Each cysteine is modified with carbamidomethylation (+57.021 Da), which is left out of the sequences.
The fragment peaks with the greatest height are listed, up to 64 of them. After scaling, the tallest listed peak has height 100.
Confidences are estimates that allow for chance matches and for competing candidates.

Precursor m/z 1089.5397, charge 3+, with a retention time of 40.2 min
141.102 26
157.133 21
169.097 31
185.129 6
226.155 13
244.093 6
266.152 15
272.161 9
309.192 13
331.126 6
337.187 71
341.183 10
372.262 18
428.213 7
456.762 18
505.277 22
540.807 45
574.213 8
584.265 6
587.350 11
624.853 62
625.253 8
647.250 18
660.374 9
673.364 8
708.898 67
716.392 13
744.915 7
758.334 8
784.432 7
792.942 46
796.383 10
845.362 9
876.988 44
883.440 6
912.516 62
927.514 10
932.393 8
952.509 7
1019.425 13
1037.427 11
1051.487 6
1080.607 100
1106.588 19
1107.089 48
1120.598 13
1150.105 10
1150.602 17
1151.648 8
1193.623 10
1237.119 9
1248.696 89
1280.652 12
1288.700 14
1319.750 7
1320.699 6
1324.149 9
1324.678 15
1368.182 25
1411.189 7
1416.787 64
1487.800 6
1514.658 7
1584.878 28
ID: ALSSSSSSSSSSPSSSTPAPAPAPAPAPVESQPKK
Certainty: 99%
Next best: none
Molecular formula: C137H224N38O54; Calculated mass: 3265.5950 Da; Precursor error: +0.7 ppm; Bond coverage: 19 of 34; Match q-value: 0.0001; Protein: Dihydrolipoamide acetyltransferase component of pyruvate dehydrogenase complex (KIW84_065047, A0A9D5A927); Residues: 127-161; Measured neutral mass: 3265.597 Da; Stretches of unproven order: A1-L2, P13-S16, P18-A19, P20-A21, P26-A27, P28-V29, S31-Q32, P33-K35
Ions assigned:
141.102 26 internal-PA-CO
157.133 21 a2
169.097 31 internal-PA
185.129 6 b2
226.155 13 internal-PK
244.093 6 ?
266.152 15 internal-PAP
272.161 9 b3
309.192 13 ?
331.126 6 ?
337.187 71 internal-PAPA
341.183 10 b4-H2O
372.262 18 y3
428.213 7 b5-H2O
456.762 18 y8 2+
505.277 22 internal-PAPAPA
540.807 45 y10 2+
574.213 8 ?
584.265 6 ?
587.350 11 y5
624.853 62 y12 2+
625.253 8 ?
647.250 18 ?
660.374 9 y13 2+
673.364 8 ?
708.898 67 y14 2+
716.392 13 y6
744.915 7 ?
758.334 8 ?
784.432 7 y16-NH3 2+
792.942 46 y16 2+
796.383 10 ?
845.362 9 ?
876.988 44 y18 2+
883.440 6 ?
912.516 62 y8
927.514 10 y19 2+
932.393 8 ?
952.509 7 ?
1019.425 13 ?
1037.427 11 ?
1051.487 6 ?
1080.607 100 y10
1106.588 19 y23 2+
1107.089 48 y23 2+ iso1
1120.598 13 ?
1150.105 10 y24 2+
1150.602 17 y24 2+ iso1
1151.648 8 y11
1193.623 10 y25 2+
1237.119 9 ?
1248.696 89 y12
1280.652 12 y27 2+
1288.700 14 ?
1319.750 7 ?
1320.699 6 ?
1324.149 9 ?
1324.678 15 ?
1368.182 25 ?
1411.189 7 y30 2+
1416.787 64 y14
1487.800 6 ?
1514.658 7 b17
1584.878 28 y16

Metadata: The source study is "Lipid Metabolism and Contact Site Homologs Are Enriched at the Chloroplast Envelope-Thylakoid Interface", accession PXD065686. Organism: Lathyrus oleraceus. Recorded for this sample: material: chloroplast membrane fraction; extract: sucrose gradient membrane fraction, in-gel tryptic digest. Protease for the digest: trypsin. Measured on Orbitrap Eclipse.